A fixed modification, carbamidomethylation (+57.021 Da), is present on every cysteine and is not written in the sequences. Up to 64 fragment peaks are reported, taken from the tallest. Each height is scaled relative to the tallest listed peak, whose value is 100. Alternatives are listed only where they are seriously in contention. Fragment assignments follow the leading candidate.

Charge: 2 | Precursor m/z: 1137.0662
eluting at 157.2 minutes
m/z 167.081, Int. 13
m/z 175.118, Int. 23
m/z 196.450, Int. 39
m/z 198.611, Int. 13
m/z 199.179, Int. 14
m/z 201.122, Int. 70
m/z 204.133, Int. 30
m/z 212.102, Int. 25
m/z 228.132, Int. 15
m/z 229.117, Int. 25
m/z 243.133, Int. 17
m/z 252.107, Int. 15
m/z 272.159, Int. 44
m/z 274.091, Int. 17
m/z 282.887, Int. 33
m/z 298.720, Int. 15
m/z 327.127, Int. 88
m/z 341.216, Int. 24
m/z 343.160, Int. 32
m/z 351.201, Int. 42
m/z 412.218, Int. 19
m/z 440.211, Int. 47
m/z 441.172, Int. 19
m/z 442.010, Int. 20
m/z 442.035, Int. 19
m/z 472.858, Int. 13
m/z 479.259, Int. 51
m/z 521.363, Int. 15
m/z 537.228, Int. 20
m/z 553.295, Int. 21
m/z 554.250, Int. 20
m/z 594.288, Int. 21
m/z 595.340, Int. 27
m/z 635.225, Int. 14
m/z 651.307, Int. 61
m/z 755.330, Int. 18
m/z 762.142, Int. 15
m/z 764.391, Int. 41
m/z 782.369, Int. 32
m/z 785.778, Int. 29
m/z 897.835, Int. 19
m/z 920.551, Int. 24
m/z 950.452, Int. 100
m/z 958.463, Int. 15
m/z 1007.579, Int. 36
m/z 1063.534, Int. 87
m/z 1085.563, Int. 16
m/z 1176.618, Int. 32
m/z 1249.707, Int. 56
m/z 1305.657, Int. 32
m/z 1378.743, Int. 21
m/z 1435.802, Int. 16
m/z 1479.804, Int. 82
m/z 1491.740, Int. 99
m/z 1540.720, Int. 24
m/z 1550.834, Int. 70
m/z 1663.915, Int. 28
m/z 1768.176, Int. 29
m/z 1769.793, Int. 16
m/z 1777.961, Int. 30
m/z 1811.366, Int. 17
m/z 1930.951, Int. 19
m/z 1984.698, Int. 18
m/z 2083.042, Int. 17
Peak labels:
* 201.122 = a2+
* 204.133 = y2+
* 212.102 = int NP
* 228.132 = int IN
* 229.117 = b2+
* 243.133 = int EI
* 327.127 = int PND
* 343.160 = b3+
* 351.201 = y3+
* 412.218 = a4+
* 440.211 = b4+
* 441.172 = int NPND
* 479.259 = y5+
* 537.228 = b5-NH3+
* 554.250 = b5+
* 594.288 = y6+
* 651.307 = y7+
* 755.330 = int PNDIWE
* 764.391 = y8+
* 782.369 = b7+
* 950.452 = y10+
* 1063.534 = y11+
* 1176.618 = y12+
* 1305.657 = y13+
* 1491.740 = y14+
* 1930.951 = y18+
Likeliest peptide: DINPNDIWEIIGELGDGAFGK (highly likely)
Mods: none; Chemical formula: C102H153N25O34; Mass error: +7.3 ppm; Backbone bonds with an ion: 15 of 20; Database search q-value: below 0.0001; Source protein: non-specific serine/threonine protein kinase (STK10, A0A671X4Z8); Location: 30-50; Taxon: Sparus aurata; Precursor neutral mass: 2272.118 Da; Order not fixed by the main ion series: D1-I2, D6-I7, G12-E13, G17-A18, G20-K21

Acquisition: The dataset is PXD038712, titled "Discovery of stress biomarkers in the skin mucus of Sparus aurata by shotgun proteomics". The sample under study is from Sparus aurata. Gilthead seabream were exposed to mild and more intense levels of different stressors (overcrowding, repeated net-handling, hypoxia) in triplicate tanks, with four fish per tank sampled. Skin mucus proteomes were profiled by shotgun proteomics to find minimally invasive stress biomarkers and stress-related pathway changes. Experimental condition: material: skin mucus; treatment: hypoxia. The digestion used trypsin. Mass spectrometer used: Q Exactive.